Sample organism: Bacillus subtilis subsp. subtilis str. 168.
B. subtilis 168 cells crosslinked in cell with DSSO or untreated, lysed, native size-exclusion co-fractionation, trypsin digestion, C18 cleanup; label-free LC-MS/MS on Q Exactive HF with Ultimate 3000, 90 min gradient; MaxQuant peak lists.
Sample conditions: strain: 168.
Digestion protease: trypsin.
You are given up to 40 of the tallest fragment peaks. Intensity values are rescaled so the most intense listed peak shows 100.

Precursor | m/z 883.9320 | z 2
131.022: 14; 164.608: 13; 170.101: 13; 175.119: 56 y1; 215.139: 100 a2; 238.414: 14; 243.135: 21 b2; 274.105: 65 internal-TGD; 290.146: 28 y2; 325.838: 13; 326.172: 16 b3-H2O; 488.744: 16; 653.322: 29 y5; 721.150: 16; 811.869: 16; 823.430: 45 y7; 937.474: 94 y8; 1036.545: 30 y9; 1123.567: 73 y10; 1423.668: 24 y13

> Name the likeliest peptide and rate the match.
  EITGDQSVNGITYVDR: 99%

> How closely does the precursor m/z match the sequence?
The error is +0.7 ppm, given a calculated m/z of 883.9314.

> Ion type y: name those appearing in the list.
y1, y2, y5, y7, y8, y9, y10 and y13.

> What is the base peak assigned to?
For m/z 215.139, the assignment is a2: the first 2 residues (EI), charge 1+, minus CO.